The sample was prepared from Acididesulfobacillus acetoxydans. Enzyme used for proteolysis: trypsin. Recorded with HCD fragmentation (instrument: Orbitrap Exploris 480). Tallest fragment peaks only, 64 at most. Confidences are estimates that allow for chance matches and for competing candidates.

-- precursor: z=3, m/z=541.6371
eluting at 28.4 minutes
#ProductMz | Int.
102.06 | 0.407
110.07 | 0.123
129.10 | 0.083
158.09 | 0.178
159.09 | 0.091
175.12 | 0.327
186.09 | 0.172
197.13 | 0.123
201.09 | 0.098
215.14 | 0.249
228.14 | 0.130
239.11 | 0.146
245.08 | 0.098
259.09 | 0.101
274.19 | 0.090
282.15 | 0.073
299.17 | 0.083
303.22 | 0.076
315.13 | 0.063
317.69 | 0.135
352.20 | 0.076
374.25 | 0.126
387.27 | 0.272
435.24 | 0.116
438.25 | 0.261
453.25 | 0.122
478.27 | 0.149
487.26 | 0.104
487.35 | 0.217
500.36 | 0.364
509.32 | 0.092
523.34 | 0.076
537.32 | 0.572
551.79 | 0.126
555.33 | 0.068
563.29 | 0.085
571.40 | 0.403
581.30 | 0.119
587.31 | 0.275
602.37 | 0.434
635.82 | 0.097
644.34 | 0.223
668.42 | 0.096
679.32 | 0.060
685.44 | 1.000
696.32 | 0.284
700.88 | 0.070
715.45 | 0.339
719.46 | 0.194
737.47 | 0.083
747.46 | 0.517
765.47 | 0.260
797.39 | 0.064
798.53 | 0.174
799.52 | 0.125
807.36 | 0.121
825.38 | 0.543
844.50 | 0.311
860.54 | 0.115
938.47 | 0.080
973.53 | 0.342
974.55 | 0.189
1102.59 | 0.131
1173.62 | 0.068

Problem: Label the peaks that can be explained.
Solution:
- y1, 175.12
- y2, 274.19
- y3, 387.27
- y4, 500.36
- y5, 571.40
- y6, 685.44
- b2, 239.11
- b3, 352.20
- b4, 453.25
- b5, 581.30
- b7, 825.38
- b8, 938.47
- y1-NH3, 158.09
- y6-NH3, 668.42
- b4-H2O, 435.24
- b5-H2O, 563.29
- b5-H2O++, 282.15
- b7-H2O, 807.36
- int INA, 299.17
- immonium E, 102.06
- immonium H, 110.07

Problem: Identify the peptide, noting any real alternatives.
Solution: HTLTQDEINALLVR
Posterior probability: 99%
Another precursor seems to contribute: EIGRVPLLNAEEEIDLAKR (4+), giving y2 303.22, y3 374.25, b5 555.33, y5 602.37, y6 715.45, b7 765.47, y7 844.50, y8 973.53, y9 1102.59, y10 1173.62